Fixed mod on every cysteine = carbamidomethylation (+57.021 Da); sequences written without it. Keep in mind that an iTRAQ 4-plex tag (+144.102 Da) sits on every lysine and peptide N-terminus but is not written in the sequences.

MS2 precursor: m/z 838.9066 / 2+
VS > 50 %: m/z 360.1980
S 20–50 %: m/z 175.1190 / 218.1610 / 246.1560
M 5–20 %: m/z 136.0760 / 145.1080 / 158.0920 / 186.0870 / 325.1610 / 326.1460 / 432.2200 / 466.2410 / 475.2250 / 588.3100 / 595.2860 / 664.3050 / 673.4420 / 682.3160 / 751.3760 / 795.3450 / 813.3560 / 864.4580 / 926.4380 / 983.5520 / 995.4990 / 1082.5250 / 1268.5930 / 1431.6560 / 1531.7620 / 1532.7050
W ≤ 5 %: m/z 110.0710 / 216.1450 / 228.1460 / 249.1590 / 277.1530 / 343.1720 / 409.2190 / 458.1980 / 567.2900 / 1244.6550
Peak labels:
mz,ion
360.1980,y3
175.1190,y1
218.1610,a1
246.1560,b1
682.3160,b5
145.1080,intact tag
595.2860,b4
1082.5250,y9
1431.6560,y12
664.3050,b5-H2O
1268.5930,y11
813.3560,b6
136.0760,imm Y
795.3450,b6-H2O
751.3760,y6
926.4380,b7
466.2410,b3
864.4580,y7
158.0920,y1-NH3
995.4990,y8
186.0870,int GQ
588.3100,y5
475.2250,y4
343.1720,y3-NH3
567.2900,a4
249.1590,int LY-CO
458.1980,y4-NH3
277.1530,int LY
409.2190,b2
Rank 1: TYGESMLYLDGQR
Est. probability: 99%
Modified residues: only the fixed ones | Elemental formula: C70[13C]3H113N18[15N]O24S | Calculated monoisotopic mass: 1675.7998 Da | Mass error: -0.7 ppm | Explained intensity: 84%

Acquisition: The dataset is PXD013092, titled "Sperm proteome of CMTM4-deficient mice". Sample from Mus musculus. The peptides come from proteins digested with trypsin. Instrument = Q Exactive.